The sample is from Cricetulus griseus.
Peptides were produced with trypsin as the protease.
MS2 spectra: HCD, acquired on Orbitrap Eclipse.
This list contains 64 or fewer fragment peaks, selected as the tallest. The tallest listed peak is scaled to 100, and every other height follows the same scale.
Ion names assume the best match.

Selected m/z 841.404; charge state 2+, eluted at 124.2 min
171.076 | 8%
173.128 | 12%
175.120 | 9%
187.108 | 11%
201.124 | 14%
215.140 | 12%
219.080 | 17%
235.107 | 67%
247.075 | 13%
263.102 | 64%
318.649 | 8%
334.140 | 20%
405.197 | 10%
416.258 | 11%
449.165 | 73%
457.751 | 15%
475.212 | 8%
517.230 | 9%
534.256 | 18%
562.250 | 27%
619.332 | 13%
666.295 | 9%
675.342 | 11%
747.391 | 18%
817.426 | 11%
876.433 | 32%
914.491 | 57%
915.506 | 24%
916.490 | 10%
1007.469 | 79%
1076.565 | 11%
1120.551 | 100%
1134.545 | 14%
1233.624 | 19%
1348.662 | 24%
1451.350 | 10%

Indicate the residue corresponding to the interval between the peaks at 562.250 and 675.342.
Between the peaks lies a gap of 113.092, matching leucine or isoleucine (L/I), for which the residue mass is 113.084.

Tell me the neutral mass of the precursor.
1680.793 Da [(m/z − 1.00728) × 2].

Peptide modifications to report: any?
No modifications to list.

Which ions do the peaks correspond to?
215.140 (int TL); 235.107 (a2+); 263.102 (b2+); 334.140 (b3+); 405.197 (y3+); 449.165 (b4+); 534.256 (a5+); 562.250 (b5+); 619.332 (y5+); 675.342 (b6+); 747.391 (y6+); 876.433 (y7+); 1007.469 (y8+); 1120.551 (y9+); 1233.624 (y10+); 1348.662 (y11+)

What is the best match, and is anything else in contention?
DFADILMEQTLEEK, probability 99%

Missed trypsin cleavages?
None present.